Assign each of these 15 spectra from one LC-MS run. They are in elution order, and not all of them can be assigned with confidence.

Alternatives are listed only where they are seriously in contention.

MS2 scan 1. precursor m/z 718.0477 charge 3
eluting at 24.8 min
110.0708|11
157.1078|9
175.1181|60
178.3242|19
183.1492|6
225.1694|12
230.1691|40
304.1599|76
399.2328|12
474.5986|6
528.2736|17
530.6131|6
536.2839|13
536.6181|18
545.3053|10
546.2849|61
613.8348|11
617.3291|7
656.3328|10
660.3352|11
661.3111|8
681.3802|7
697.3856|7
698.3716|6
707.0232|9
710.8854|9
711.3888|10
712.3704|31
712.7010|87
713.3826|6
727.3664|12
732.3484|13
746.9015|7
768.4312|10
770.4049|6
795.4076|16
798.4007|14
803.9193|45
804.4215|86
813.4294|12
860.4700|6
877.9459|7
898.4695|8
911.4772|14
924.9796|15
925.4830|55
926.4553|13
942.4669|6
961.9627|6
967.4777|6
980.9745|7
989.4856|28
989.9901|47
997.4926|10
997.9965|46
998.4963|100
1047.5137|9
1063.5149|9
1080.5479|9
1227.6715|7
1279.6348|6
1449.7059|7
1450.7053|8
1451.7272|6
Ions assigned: 804.4215 is y_12-NH3++, 304.1599 is y_2, 546.2849 is y_4, 175.1181 is y_1, 989.9901 is y_15-NH3++, 803.9193 is b_12++, 230.1691 is whole tag, 712.3704 is prec-NH3+++, 528.2736 is b_4, 795.4076 is b_12-NH3++, 924.9796 is b_14++, 798.4007 is b_7, 926.4553 is b_8, 732.3484 is y_6, 727.3664 is b_6, 399.2328 is b_3, 110.0708 is H immonium, 613.8348 is y_8++, 545.3053 is y_7++, 656.3328 is b_5, 711.3888 is b_10++ 13C, 1063.5149 is b_9, 710.8854 is b_10++, 157.1078 is y_1-H2O, 898.4695 is a_8, 661.3111 is y_5, 681.3802 is int HK[TMT6plex]AD, 860.4700 is b_13++, 713.3826 is y_10++
First choice: RLEEQAAQHK[TMT6plex]ADIEER 99%
Mods: a TMT 6/10/11-plex tag on K10 | Elemental formula: C87[13C]4H151N28[15N]O31 | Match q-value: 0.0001 | Neutral mass: 2151.121 Da

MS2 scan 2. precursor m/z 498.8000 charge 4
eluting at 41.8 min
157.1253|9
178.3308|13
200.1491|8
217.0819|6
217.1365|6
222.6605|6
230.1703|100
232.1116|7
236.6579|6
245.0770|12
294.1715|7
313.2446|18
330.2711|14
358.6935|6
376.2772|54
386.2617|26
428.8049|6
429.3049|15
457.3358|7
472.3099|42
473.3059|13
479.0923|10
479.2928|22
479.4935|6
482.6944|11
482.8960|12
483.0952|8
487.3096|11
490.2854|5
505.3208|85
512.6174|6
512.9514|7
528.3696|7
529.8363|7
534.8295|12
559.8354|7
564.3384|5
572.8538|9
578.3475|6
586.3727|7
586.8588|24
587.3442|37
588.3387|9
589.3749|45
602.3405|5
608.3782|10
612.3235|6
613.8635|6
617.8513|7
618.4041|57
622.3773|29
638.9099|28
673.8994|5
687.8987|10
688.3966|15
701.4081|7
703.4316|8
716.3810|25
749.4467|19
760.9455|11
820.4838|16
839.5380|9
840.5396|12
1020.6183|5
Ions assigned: 230.1703 is whole tag, 505.3208 is y_2, 618.4041 is y_3, 376.2772 is y_1, 589.3749 is y_6++, 472.3099 is b_2, 622.3773 is b_7++, 638.9099 is y_7++, 716.3810 is b_4, 586.8588 is b_6++, 749.4467 is y_4, 820.4838 is y_5, 688.3966 is b_8++ 13C, 429.3049 is int K[TMT6plex]A, 245.0770 is int DE, 760.9455 is y_9++, 487.3096 is y_2-H2O, 687.8987 is b_8++, 703.4316 is y_8++, 701.4081 is int K[TMT6plex]DEV, 294.1715 is b_3++, 528.3696 is int VK[TMT6plex]A, 457.3358 is int VK[TMT6plex], 236.6579 is b_2++, 578.3475 is b_6-NH3++, 217.0819 is int DE-CO, 358.6935 is b_4++, 613.8635 is b_7-NH3++, 602.3405 is int K[TMT6plex]DE
First choice: NK[TMT6plex]DEVK[TMT6plex]AMIEK[TMT6plex] 99%
Mods: a TMT 6/10/11-plex tag on K2, a TMT 6/10/11-plex tag on K6 and a TMT 6/10/11-plex tag on K11 | Elemental formula: C79[13C]12H157N18[15N]3O25S | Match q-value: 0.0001 | Neutral mass: 1991.171 Da

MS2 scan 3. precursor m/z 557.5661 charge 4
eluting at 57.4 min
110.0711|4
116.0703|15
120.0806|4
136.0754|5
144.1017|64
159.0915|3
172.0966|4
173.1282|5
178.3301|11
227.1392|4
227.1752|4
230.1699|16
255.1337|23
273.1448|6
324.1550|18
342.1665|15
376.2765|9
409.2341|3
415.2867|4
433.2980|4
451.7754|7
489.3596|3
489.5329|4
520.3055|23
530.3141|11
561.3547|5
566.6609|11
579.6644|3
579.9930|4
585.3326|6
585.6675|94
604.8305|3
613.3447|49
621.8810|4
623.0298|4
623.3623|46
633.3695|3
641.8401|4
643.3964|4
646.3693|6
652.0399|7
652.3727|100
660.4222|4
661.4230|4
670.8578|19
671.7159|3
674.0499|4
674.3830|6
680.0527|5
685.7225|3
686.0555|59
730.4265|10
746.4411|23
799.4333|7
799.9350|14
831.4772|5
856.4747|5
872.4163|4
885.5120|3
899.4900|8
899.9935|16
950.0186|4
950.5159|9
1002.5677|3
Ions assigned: 613.3447 is y_7++, 520.3055 is y_6++, 746.4411 is y_4, 670.8578 is y_8++, 230.1699 is whole tag, 899.9935 is y_12++ 13C, 376.2765 is y_1, 950.5159 is y_13++ 13C, 899.4900 is y_12++, 799.4333 is y_10++, 451.7754 is y_5++, 950.0186 is y_13++, 110.0711 is H immonium, 159.0915 is W immonium, 489.3596 is y_2, 1002.5677 is b_7, 604.8305 is y_7-NH3++, 885.5120 is y_5-NH3, 409.2341 is y_7+++
First choice: [TMT6plex]-VTSLGK[Lactyl]DWHRPC[Carbamidomethyl]LK[TMT6plex] 70%
Neutral mass: 2226.235 Da

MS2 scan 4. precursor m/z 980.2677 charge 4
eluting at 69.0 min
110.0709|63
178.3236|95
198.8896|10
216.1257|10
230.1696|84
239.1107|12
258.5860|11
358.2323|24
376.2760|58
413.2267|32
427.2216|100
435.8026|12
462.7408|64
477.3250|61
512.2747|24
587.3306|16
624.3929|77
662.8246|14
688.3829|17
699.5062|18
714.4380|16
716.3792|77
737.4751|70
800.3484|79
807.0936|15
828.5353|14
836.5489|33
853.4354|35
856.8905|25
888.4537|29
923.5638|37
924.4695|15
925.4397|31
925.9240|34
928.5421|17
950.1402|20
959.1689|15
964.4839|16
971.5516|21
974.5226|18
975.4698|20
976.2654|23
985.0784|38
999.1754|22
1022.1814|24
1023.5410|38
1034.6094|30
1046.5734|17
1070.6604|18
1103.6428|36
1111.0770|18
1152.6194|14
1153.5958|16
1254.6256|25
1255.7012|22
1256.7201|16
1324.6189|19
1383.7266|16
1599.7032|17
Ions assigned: 427.2216 is b_5++, 230.1696 is whole tag, 800.3484 is b_12++, 716.3792 is b_4, 624.3929 is y_3, 737.4751 is y_4, 462.7408 is b_6++, 110.0709 is H immonium, 477.3250 is y_2, 376.2760 is y_1, 985.0784 is y_13++, 1023.5410 is b_7, 923.5638 is y_6, 853.4354 is b_5, 836.5489 is y_5, 1034.6094 is y_14++, 856.8905 is b_13++, 512.2747 is b_7++, 358.2323 is b_1, 1255.7012 is y_9, 1324.6189 is b_10, 1070.6604 is y_7, 1599.7032 is b_12, 928.5421 is y_12++, 688.3829 is a_4, 714.4380 is int LK[TMT6plex]QD, 587.3306 is b_3, 924.4695 is b_6, 807.0936 is b_17+++, 662.8246 is b_10++
First choice: [TMT6plex]-QQTQ[Deamidated]HAVEGDC[Carbamidomethyl]DIHVLK[TMT6plex]QDGQFSVLFTK[TMT6plex] isolated at M+1 75% / [TMT6plex]-Q[Deamidated]QTQHAVEGDC[Carbamidomethyl]DIHVLK[TMT6plex]QDGQFSVLFTK[TMT6plex] isolated at M+1 10% / [TMT6plex]-QQ[Deamidated]TQHAVEGDC[Carbamidomethyl]DIHVLK[TMT6plex]QDGQFSVLFTK[TMT6plex] isolated at M+1 5%
Neutral mass: 3917.042 Da (M+1 peak)

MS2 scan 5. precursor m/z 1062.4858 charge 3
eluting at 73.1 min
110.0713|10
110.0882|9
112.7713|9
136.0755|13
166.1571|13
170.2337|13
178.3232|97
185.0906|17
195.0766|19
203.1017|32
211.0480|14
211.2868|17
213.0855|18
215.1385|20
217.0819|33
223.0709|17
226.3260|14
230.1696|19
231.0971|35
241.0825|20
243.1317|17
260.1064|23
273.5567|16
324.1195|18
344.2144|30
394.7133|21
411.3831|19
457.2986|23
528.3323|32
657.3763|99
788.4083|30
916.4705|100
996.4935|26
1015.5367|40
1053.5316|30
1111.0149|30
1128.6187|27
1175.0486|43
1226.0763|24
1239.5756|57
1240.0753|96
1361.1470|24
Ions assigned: 916.4705 is b_6, 657.3763 is b_4, 1240.0753 is b_20++ 13C, 1239.5756 is b_20++, 1175.0486 is b_19++, 1015.5367 is b_7, 231.0971 is int ET, 217.0819 is y_2-H2O, 203.1017 is int ET-CO, 528.3323 is b_3, 788.4083 is b_5, 344.2144 is b_1, 1128.6187 is b_8, 996.4935 is b_16++, 260.1064 is int MQ, 457.2986 is b_2, 215.1385 is int EL-CO, 230.1696 is whole tag, 213.0855 is int ET-H2O, 243.1317 is int EL, 136.0755 is Y immonium
First choice: [TMT6plex]-NIAEMQVLGGYERGEDNNEELEETES isolated at M+1 90%
Mods: a TMT 6/10/11-plex tag on the N-terminus | Elemental formula: C128[13C]4H207N34[15N]O54S | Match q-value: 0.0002 | Neutral mass: 3184.436 Da (M+1 peak)

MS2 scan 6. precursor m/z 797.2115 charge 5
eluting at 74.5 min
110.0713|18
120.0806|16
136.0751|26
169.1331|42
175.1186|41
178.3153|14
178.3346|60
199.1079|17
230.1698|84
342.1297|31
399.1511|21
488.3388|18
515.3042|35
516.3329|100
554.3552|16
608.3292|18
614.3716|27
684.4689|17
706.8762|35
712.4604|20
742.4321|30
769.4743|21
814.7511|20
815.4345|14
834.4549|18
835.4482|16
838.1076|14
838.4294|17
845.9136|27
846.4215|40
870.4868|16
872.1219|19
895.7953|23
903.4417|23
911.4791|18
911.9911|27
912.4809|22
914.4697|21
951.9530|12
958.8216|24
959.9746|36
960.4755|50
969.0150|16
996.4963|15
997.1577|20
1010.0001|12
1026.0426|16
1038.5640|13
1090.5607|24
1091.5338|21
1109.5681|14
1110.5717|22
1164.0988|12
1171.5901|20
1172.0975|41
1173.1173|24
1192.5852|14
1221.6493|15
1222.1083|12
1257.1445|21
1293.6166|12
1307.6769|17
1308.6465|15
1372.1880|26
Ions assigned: 516.3329 is b_3, 230.1698 is whole tag, 960.4755 is y_14-NH3++, 1172.0975 is y_17++ 13C, 175.1186 is y_1, 342.1297 is int PED, 136.0751 is Y immonium, 914.4697 is y_22+++, 399.1511 is int GPED, 769.4743 is b_6, 1171.5901 is y_17++, 712.4604 is b_5, 911.4791 is y_13++, 834.4549 is y_7, 488.3388 is a_3, 969.0150 is y_14++, 120.0806 is F immonium, 996.4963 is y_24+++, 838.1076 is y_19+++
First choice: SAK[TMT6plex]PVGPEDMGATAVYELDTEK[TMT6plex]ERDAQAIFER 90%
Mods: a TMT 6/10/11-plex tag on K3 and a TMT 6/10/11-plex tag on K22 | Elemental formula: C167[13C]8H279N43[15N]2O58S | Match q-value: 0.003 | Neutral mass: 3981.021 Da

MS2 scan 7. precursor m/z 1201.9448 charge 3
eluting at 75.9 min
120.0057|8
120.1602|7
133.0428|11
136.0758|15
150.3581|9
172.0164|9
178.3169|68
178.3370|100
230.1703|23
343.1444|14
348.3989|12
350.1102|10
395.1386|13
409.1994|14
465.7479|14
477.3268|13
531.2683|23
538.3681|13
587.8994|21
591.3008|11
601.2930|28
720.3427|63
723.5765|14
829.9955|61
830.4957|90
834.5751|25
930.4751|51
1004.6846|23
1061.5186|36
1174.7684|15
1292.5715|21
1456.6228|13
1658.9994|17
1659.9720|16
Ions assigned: 830.4957 is y_13++ 13C, 720.3427 is b_4, 829.9955 is y_13++, 930.4751 is b_6, 1061.5186 is b_7, 834.5751 is y_3, 1004.6846 is y_5, 230.1703 is whole tag, 1292.5715 is b_9, 587.8994 is y_7++, 1658.9994 is y_13, 136.0758 is Y immonium, 477.3268 is y_2, 538.3681 is y_6++, 395.1386 is int C[Carbamidomethyl]AY, 133.0428 is C(cam) immonium, 591.3008 is b_3
First choice: [TMT6plex]-MTEEPLMC[Carbamidomethyl]AYC[Carbamidomethyl]VTEPGAGSDVAGIK[TMT6plex]TK[TMT6plex] isolated at M+1 90%
Mods: a TMT 6/10/11-plex tag on the N-terminus, carbamidomethylation on C8, carbamidomethylation on C11, a TMT 6/10/11-plex tag on K25 and a TMT 6/10/11-plex tag on K27 | Elemental formula: C146[13C]12H259N34[15N]3O49S4 | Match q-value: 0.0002 | Neutral mass: 3602.813 Da (M+1 peak)

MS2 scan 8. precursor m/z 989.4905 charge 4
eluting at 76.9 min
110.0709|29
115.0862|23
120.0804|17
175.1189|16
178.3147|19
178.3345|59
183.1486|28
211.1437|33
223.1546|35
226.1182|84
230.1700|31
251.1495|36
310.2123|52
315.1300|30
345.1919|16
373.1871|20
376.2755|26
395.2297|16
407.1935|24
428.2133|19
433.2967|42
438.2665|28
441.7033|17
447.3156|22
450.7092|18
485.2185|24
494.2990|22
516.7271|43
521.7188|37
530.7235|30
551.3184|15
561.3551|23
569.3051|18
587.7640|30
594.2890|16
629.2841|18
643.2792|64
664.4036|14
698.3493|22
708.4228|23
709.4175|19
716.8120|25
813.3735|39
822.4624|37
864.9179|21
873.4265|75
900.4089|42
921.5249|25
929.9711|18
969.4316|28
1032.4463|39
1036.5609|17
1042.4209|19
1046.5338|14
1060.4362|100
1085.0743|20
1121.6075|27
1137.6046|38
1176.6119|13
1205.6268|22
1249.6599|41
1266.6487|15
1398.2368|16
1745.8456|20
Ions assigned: 1060.4362 is b_7, 226.1182 is int PQ, 873.4265 is y_13++, 643.2792 is b_9++, 310.2123 is int PLV, 433.2967 is y_2, 900.4089 is b_6, 813.3735 is b_5, 1032.4463 is a_7, 1137.6046 is y_8, 822.4624 is y_5, 521.7188 is b_7-H2O++, 211.1437 is int PL, 230.1700 is whole tag, 530.7235 is b_7++, 110.0709 is H immonium, 438.2665 is b_2, 183.1486 is int PL-CO, 376.2755 is y_1, 921.5249 is y_6, 716.8120 is b_10++, 407.1935 is b_5++, 708.4228 is y_4, 561.3551 is y_3, 494.2990 is int PSPLV, 698.3493 is b_4, 864.9179 is y_13-NH3++, 1745.8456 is y_13, 373.1871 is int PQF, 1042.4209 is b_7-H2O, 569.3051 is b_3, 929.9711 is y_14++, 450.7092 is b_6++, 1036.5609 is y_7, 120.0804 is F immonium, 441.7033 is b_6-H2O++, 395.2297 is int PSPL, 1266.6487 is y_9, 1176.6119 is y_19++
First choice: [TMT6plex]-AHMEDSC[Carbamidomethyl]PQFLGPSPLVIPMNHETDVNFQGK[TMT6plex] isolated at M+1 99%
Mods: a TMT 6/10/11-plex tag on the N-terminus, carbamidomethylation on C7 and a TMT 6/10/11-plex tag on K31 | Elemental formula: C168[13C]8H271N43[15N]2O52S3 | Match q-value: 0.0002 | Neutral mass: 3953.933 Da (M+1 peak)

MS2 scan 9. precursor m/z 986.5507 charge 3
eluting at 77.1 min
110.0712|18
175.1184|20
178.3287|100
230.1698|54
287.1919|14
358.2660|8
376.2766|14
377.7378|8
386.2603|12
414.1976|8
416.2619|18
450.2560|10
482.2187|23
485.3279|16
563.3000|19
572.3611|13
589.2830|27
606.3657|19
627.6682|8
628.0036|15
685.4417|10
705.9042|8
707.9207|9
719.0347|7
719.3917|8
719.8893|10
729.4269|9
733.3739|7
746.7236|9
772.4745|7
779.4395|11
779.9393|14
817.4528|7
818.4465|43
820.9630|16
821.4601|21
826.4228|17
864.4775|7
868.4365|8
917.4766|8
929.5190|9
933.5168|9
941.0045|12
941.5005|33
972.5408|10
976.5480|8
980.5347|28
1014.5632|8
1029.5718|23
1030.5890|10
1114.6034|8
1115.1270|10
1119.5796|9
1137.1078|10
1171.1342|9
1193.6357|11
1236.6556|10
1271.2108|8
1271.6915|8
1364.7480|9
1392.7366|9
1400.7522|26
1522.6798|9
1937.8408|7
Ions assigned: 230.1698 is whole tag, 980.5347 is prec-NH3+++, 1029.5718 is b_8, 821.4601 is y_13++ 13C, 175.1184 is y_1, 416.2619 is y_4, 820.9630 is y_13++, 485.3279 is b_3, 287.1919 is b_1, 572.3611 is b_4, 386.2603 is b_2, 1236.6556 is y_21++, 685.4417 is b_5, 707.9207 is y_11++, 1171.1342 is b_18++, 929.5190 is y_9, 729.4269 is y_7, 358.2660 is a_2, 1014.5632 is b_15++, 1114.6034 is b_17++, 1271.2108 is b_20++, 864.4775 is y_14++, 772.4745 is b_6
First choice: [TMT6plex]-GVVSLSQELSSPEQK[TMT6plex]AELAEGALR isolated at M+1 99%
Mods: a TMT 6/10/11-plex tag on the N-terminus and a TMT 6/10/11-plex tag on K15 | Elemental formula: C122[13C]8H220N32[15N]2O43 | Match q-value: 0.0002 | Neutral mass: 2956.630 Da (M+1 peak)

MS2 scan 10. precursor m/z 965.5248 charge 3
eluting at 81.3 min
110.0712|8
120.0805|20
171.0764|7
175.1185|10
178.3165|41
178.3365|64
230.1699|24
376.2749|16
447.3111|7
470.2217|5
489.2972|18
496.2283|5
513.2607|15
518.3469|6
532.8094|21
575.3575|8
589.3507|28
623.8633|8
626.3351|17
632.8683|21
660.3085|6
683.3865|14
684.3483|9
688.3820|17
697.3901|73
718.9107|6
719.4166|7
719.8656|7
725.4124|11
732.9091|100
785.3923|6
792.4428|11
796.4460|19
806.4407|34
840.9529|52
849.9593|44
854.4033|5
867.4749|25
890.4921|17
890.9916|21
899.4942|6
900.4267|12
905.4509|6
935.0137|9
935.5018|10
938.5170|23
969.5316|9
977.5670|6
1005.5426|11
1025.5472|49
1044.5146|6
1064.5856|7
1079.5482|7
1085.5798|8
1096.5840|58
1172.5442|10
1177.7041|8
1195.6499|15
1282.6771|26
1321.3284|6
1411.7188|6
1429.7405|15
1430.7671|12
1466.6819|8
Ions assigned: 732.9091 is b_9++, 697.3901 is b_8++, 1096.5840 is y_11, 840.9529 is b_11-H2O++, 1025.5472 is y_10, 849.9593 is b_11++, 806.4407 is b_10++, 589.3507 is b_6++, 1282.6771 is y_13, 867.4749 is y_8, 230.1699 is whole tag, 938.5170 is y_9, 632.8683 is b_7++, 532.8094 is b_5++, 890.9916 is b_12-NH3++, 120.0805 is F immonium, 796.4460 is y_7, 489.2972 is b_4++, 626.3351 is y_5, 688.3820 is b_8-H2O++, 890.4921 is b_12-H2O++, 1195.6499 is y_12, 513.2607 is y_4, 1429.7405 is y_14, 1005.5426 is b_15-NH3++, 725.4124 is y_6, 175.1185 is y_1, 969.5316 is b_14-H2O++, 935.0137 is b_13++, 110.0712 is H immonium, 1177.7041 is b_6, 623.8633 is b_7-H2O++, 1079.5482 is y_11-NH3, 977.5670 is b_4, 899.4942 is b_12++, 496.2283 is y_4-NH3
First choice: [TMT6plex]-K[TMT6plex]NFESLSEAFSVASAAAVLSHNR isolated at M+1 99%
Mods: a TMT 6/10/11-plex tag on the N-terminus and a TMT 6/10/11-plex tag on K1 | Elemental formula: C122[13C]8H207N33[15N]2O39 | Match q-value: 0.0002 | Neutral mass: 2893.553 Da (M+1 peak)

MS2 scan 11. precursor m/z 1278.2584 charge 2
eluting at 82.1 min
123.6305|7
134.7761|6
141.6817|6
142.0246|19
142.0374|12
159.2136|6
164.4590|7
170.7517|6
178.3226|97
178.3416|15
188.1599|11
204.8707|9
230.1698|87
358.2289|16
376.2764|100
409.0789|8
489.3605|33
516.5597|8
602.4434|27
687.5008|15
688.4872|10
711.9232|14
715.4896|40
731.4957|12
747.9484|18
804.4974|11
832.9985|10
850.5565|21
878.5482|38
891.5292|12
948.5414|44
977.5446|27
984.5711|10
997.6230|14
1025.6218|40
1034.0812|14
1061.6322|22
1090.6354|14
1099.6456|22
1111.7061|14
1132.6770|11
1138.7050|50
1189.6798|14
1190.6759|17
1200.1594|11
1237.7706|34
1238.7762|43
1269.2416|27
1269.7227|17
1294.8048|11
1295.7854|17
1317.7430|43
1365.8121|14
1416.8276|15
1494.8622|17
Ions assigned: 376.2764 is y_1, 230.1698 is whole tag, 1138.7050 is b_5, 948.5414 is y_6, 1238.7762 is b_6 13C, 1317.7430 is y_11, 715.4896 is b_2, 1025.6218 is b_4, 878.5482 is b_3, 1237.7706 is b_6, 489.3605 is y_2, 1269.2416 is prec-NH3++, 602.4434 is y_3, 1061.6322 is y_7, 850.5565 is a_3, 1190.6759 is y_9 13C, 358.2289 is b_1, 687.5008 is a_2, 1416.8276 is y_12, 997.6230 is a_4, 1189.6798 is y_9, 711.9232 is b_9++, 1365.8121 is b_8, 1090.6354 is y_16-NH3++, 731.4957 is y_4, 891.5292 is y_5, 1294.8048 is b_7, 1132.6770 is y_8
First choice: [TMT6plex]-QK[TMT6plex]YFLVGAGAIGC[Carbamidomethyl]ELLK[TMT6plex] isolated at M+1 99%
Mods: a TMT 6/10/11-plex tag on the N-terminus, a TMT 6/10/11-plex tag on K2, carbamidomethylation on C13 and a TMT 6/10/11-plex tag on K17 | Elemental formula: C110[13C]12H199N24[15N]3O29S | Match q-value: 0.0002 | Neutral mass: 2554.502 Da (M+1 peak)

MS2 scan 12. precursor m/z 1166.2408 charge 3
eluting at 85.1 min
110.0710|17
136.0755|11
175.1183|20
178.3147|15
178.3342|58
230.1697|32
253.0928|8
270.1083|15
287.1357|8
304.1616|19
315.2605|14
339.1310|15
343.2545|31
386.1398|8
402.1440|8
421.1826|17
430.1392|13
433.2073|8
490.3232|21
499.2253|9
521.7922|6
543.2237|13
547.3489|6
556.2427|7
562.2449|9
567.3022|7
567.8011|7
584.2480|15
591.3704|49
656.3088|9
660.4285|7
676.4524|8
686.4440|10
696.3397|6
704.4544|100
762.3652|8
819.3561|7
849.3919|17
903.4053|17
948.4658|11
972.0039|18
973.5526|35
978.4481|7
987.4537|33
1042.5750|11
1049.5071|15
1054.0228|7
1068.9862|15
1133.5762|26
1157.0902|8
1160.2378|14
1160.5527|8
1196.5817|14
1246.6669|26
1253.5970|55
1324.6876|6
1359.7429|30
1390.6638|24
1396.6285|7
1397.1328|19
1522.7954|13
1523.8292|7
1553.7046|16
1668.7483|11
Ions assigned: 704.4544 is b_4, 1253.5970 is y_11, 591.3704 is b_3, 973.5526 is b_7, 987.4537 is y_17++, 230.1697 is whole tag, 343.2545 is b_1, 1359.7429 is b_10, 1133.5762 is b_8, 1246.6669 is b_9, 1390.6638 is y_12, 490.3232 is b_2, 175.1183 is y_1, 304.1616 is y_2, 1397.1328 is y_24++ 13C, 972.0039 is b_15++, 421.1826 is int PAHD, 849.3919 is y_7, 110.0710 is H immonium, 903.4053 is y_15++, 1553.7046 is y_13, 1049.5071 is y_9, 1068.9862 is y_18++, 584.2480 is int PAHDY, 270.1083 is int PGD, 1196.5817 is y_10, 315.2605 is a_1, 1160.2378 is prec-NH3+++, 543.2237 is int PGDC[Carbamidomethyl]L, 430.1392 is int PGDC[Carbamidomethyl], 1522.7954 is b_11, 948.4658 is y_8, 136.0755 is Y immonium, 1668.7483 is y_14, 686.4440 is b_4-H2O, 562.2449 is y_4, 656.3088 is int PGDC[Carbamidomethyl]LI, 433.2073 is y_3, 287.1357 is y_2-NH3, 253.0928 is int HD, 762.3652 is y_6, 1396.6285 is y_24++, 978.4481 is y_17-H2O++
First choice: [TMT6plex]-IFTLPGDC[Carbamidomethyl]LIYPAHDYHGFTVSTVEEER isolated at M+1 99%
Mods: a TMT 6/10/11-plex tag on the N-terminus and carbamidomethylation on C8 | Elemental formula: C156[13C]4H236N37[15N]O48S | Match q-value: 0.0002 | Neutral mass: 3495.701 Da (M+1 peak)

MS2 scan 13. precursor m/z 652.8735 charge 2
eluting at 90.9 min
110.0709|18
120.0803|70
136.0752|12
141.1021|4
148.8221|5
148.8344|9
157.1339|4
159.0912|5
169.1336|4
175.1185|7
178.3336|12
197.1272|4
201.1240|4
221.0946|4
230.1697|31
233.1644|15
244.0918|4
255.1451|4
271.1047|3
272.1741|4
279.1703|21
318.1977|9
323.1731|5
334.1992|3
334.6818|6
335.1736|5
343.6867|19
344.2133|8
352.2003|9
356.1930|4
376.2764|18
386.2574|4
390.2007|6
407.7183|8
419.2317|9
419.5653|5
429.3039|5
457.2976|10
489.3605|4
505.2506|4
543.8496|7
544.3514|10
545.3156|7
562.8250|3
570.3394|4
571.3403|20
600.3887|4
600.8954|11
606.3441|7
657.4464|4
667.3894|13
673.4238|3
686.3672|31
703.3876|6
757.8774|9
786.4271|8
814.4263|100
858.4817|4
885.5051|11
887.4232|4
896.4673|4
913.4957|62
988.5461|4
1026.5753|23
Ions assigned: 814.4263 is b_5, 120.0803 is F immonium, 913.4957 is b_6, 686.3672 is b_4, 230.1697 is whole tag, 1026.5753 is b_7, 279.1703 is y_2, 571.3403 is b_3, 885.5051 is a_6, 457.2976 is b_2, 344.2133 is b_1, 786.4271 is a_5, 429.3039 is a_2, 244.0918 is int DQ, 896.4673 is b_6-NH3
First choice: [TMT6plex]-NLNDQVLFI 99%
Mods: a TMT 6/10/11-plex tag on the N-terminus | Elemental formula: C57[13C]4H98N13[15N]O17 | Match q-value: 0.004 | Neutral mass: 1303.732 Da

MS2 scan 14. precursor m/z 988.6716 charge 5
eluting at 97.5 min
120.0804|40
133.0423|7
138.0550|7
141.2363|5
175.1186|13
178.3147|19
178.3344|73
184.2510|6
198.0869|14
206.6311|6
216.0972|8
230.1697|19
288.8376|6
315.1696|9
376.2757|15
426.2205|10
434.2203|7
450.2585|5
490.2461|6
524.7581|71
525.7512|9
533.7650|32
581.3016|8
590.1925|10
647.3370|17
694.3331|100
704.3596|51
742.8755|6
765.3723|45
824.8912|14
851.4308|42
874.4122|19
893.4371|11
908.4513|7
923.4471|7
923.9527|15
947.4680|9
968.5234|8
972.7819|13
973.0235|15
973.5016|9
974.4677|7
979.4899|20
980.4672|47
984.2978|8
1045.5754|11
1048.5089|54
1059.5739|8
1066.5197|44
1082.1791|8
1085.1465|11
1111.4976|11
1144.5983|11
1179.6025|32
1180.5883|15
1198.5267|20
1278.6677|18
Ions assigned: 694.3331 is y_5, 1048.5089 is b_8-H2O, 704.3596 is b_5, 980.4672 is y_8, 765.3723 is y_6, 1066.5197 is b_8, 851.4308 is b_6, 120.0804 is F immonium, 1179.6025 is b_9, 979.4899 is b_7, 1198.5267 is y_10, 230.1697 is whole tag, 1278.6677 is b_10, 647.3370 is b_4, 198.0869 is int QS-H2O, 175.1186 is y_1, 893.4371 is y_7, 1111.4976 is y_9, 216.0972 is int QS, 434.2203 is y_3, 133.0423 is C(cam) immonium
First choice: [TMT6plex]-LC[Carbamidomethyl]GSGFQSIVN[Deamidated]GC[Carbamidomethyl]QEIC[Carbamidomethyl]VK[TMT6plex]EAEVVLC[Carbamidomethyl]GGTESMSQAPYC[Carbamidomethyl]VR 80% / [TMT6plex]-LC[Carbamidomethyl]GSGFQSIVNGC[Carbamidomethyl]Q[Deamidated]EIC[Carbamidomethyl]VK[TMT6plex]EAEVVLC[Carbamidomethyl]GGTESMSQAPYC[Carbamidomethyl]VR 5% / [TMT6plex]-LC[Carbamidomethyl]GSGFQSIVNGC[Carbamidomethyl]QEIC[Carbamidomethyl]VK[TMT6plex]EAEVVLC[Carbamidomethyl]GGTESMSQAPYC[Carbamidomethyl]VR isolated at M+1 5%
The 1 Da shift has two readings: isotope or deamidation.
Neutral mass: 4938.322 Da

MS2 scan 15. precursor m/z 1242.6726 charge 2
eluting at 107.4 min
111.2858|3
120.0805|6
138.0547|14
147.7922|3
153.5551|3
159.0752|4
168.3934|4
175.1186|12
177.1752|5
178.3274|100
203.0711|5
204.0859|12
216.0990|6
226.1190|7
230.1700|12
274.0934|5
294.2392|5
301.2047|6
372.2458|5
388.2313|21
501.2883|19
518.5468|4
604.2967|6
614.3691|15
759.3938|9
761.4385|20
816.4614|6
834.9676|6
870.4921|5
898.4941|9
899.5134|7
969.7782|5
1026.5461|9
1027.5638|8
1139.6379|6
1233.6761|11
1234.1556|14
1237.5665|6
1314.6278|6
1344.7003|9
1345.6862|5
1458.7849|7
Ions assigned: 388.2313 is y_4, 761.4385 is b_5, 501.2883 is b_3, 614.3691 is b_4, 1234.1556 is prec-NH3++, 230.1700 is whole tag, 175.1186 is y_1, 1233.6761 is prec-H2O++, 898.4941 is b_6, 1026.5461 is b_7, 1458.7849 is y_14, 120.0805 is F immonium, 816.4614 is y_8, 301.2047 is b_1, 604.2967 is y_6, 1139.6379 is b_8, 1345.6862 is y_13, 372.2458 is b_2
First choice: [TMT6plex]-AAELFHQLSQ[Deamidated]ALEVLTDAAAR 55% / [TMT6plex]-AAELFHQLSQALEVLTDAAAR isolated at M+1 35%
The 1 Da shift has two readings: isotope or deamidation.
Neutral mass: 2483.331 Da

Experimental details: Species of origin: Homo sapiens. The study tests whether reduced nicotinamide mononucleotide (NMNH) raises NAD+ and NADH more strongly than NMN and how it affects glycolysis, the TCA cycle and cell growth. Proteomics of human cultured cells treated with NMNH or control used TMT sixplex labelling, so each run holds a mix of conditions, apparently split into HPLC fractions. Protease used: trypsin. Spectra were acquired by HCD fragmentation; the instrument was Orbitrap Fusion Lumos.